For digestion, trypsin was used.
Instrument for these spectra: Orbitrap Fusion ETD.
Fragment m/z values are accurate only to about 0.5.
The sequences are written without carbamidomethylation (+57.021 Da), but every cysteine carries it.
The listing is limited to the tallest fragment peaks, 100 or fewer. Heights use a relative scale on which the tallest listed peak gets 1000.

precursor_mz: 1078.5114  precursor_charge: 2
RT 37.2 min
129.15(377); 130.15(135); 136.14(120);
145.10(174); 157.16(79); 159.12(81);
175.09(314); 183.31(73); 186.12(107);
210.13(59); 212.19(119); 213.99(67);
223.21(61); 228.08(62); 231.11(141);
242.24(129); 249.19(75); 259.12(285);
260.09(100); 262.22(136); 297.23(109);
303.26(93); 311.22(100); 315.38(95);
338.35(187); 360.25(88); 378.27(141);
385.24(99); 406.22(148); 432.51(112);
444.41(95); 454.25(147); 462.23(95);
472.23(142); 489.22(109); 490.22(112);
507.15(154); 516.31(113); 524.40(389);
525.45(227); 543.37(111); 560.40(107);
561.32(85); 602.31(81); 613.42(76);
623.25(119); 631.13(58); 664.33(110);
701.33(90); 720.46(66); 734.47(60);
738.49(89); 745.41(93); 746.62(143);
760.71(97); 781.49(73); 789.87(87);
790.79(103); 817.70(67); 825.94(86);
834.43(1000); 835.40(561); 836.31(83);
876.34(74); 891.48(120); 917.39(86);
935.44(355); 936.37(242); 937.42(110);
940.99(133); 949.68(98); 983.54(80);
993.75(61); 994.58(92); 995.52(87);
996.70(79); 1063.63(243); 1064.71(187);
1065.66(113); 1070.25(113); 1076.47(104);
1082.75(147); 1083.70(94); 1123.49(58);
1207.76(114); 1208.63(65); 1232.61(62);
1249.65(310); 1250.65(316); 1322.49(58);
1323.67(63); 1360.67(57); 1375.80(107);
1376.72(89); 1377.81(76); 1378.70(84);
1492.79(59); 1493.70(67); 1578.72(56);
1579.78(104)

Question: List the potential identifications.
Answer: SGNFTASNQGEKTPNVWYR (0.99)

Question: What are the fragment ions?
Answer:
136.14 immonium Y
145.10 b2
157.16 y1-H2O
159.12 immonium W
175.09 y1
231.11 a3
259.12 b3
378.27 a4
406.22 b4
489.22 b5-H2O
490.22 b5-NH3
507.15 b5
524.40 y3
623.25 y4
720.46 y5-NH3
746.62 y12++
789.87 y13++
834.43 y6
835.40 y6 iso1
935.44 y7
936.37 y7 iso1
949.68 y16++
1063.63 y8
1064.71 y8 iso1
1076.47 b11-NH3
1232.61 y10-NH3
1249.65 y10
1322.49 b13
1360.67 y11-NH3
1578.72 y13

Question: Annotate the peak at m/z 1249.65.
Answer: For m/z 1249.65, the assignment is y10: the last 10 residues (GEKTPNVWYR), charge 1+.